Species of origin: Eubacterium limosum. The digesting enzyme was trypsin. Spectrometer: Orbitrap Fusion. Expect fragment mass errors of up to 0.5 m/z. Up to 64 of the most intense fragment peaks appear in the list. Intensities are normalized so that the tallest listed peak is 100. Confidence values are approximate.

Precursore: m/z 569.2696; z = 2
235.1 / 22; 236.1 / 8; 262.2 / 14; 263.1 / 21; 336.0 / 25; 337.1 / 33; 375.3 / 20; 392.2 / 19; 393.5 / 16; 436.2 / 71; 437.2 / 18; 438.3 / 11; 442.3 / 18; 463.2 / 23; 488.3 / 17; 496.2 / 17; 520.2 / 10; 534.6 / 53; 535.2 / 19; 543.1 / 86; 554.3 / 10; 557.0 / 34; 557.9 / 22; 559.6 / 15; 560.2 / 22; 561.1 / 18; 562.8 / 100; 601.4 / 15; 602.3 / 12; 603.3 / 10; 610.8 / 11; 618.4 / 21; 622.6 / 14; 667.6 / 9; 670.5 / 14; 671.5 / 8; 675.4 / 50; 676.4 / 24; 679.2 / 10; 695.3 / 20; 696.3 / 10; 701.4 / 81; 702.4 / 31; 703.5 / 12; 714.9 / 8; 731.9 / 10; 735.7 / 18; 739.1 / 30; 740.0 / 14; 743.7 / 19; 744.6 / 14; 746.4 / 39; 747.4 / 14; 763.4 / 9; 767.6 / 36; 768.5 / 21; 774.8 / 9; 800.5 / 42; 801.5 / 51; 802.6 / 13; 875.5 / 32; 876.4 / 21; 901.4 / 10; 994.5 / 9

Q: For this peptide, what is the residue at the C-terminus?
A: Arginine, R.

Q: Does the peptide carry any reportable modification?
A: Nope.

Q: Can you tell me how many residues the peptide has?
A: 10 amino acid residues.

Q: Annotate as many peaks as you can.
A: 262.2 y2 +SR; 375.3 y3 +I; 618.4 y5 +GW; 675.4 y6 +G; 746.4 y7 +A; 875.5 y8 +E; 263.1 b2 +DF; 392.2 b3 +E; 463.2 b4 +A; 520.2 b5 +G; 763.4 b7 +GW; 235.1 a2; 560.2 parent-H2O²⁺; 676.4 y6 isotope; 747.4 y7 isotope

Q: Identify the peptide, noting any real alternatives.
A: DFEAGGWISR [very strong]